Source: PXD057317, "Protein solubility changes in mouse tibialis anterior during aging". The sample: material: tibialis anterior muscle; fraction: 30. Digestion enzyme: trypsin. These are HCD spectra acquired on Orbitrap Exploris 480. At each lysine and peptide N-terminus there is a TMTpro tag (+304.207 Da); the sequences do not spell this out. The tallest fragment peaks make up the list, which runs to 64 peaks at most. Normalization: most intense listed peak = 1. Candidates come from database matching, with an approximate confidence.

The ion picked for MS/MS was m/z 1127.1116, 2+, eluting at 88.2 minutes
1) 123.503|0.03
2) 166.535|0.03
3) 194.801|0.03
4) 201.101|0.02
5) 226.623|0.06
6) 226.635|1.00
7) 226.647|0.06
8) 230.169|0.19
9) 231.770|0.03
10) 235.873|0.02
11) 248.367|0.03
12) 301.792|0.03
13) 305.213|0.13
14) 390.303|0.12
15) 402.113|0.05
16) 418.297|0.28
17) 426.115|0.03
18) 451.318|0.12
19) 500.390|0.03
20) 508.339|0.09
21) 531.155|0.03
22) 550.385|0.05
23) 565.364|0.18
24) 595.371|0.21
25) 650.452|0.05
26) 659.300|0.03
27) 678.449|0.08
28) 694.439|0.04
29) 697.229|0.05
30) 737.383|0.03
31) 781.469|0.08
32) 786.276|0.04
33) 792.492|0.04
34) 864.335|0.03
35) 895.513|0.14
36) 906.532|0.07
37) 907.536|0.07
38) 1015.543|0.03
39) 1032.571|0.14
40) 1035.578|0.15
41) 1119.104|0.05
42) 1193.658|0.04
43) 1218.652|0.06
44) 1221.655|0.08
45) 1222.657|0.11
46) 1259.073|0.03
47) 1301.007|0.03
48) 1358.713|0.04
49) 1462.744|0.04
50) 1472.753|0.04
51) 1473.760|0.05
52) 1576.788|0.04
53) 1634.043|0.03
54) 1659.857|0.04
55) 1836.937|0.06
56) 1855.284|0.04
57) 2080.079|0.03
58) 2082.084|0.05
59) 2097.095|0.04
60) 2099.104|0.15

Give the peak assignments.
451.32,y1 +K
508.34,y2 +G
595.37,y3 +S
694.44,y4 +V
781.47,y5 +S
895.51,y6 +N
1032.57,y7 +H
1218.65,y8 +W
418.30,b1 +I
565.36,b2 +F
678.45,b3 +I
792.49,b4 +N
906.53,b5 +N
1035.58,b6 +E
1221.66,b7 +W
1358.71,b8 +H
1472.75,b9 +N
1015.54,y7-NH3
390.30,a1
650.45,a3
1193.66,a7
305.21,intact tag
907.54,b5 iso1
1222.66,b7 iso1
1473.76,b9 iso1

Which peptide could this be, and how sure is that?
1. IFINNEWHNSVSGK, 99%

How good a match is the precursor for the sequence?
Calculation gives m/z 1127.1172, hence an error of -5.0 ppm.

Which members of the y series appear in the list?
y1, y2, y3, y4, y5, y6, y7 and y8.

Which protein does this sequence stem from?
Aldehyde dehydrogenase 1A1 (Aldh1a1, P24549), residues 23 to 36.

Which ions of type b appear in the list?
b1, b2, b3, b4, b5, b6, b7, b8 and b9.